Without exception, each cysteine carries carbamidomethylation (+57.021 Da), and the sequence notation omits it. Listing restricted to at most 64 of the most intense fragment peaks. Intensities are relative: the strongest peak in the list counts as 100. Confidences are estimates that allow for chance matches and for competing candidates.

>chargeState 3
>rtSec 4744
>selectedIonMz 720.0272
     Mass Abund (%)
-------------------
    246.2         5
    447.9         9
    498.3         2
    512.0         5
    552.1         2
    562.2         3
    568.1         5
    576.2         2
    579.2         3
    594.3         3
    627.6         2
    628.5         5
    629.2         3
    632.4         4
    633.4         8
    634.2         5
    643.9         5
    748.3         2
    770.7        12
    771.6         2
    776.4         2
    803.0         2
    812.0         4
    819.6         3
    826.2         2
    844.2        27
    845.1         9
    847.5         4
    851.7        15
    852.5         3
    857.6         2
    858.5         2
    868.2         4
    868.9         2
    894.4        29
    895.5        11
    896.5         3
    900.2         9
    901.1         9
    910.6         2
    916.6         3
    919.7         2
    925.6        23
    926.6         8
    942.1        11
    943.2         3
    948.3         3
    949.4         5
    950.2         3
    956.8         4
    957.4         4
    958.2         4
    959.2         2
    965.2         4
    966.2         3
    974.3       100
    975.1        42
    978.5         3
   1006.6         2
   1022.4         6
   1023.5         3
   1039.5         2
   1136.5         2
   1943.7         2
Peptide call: NPPYFEGM[Oxidation]ALKPEAVHDVK - 0.98
Modifications: oxidation on M8; Precursor error: +1.5 ppm; Explained intensity: 50%; Bond coverage: 10 of 18
Interpreted peaks: 246.2 is y2; 894.4 is y8; 447.9 is y8++; 568.1 is y10++; 770.7 is y14++; 844.2 is y15++; 925.6 is y16++; 974.3 is y17++; 748.3 is b6; 1136.5 is b10; 956.8 is b17++; 1006.6 is b18++; 579.2 is y5-H2O; 895.5 is y8 13C

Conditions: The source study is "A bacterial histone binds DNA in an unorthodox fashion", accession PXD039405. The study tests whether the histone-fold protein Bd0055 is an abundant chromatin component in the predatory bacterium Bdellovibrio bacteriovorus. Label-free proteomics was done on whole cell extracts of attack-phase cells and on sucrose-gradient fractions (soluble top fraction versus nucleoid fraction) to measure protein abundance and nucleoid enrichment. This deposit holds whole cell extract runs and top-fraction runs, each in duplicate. enzyme=trypsin. MS2 fragmentation method: CID. Low-resolution MS/MS; allow 0.5 m/z on fragment masses.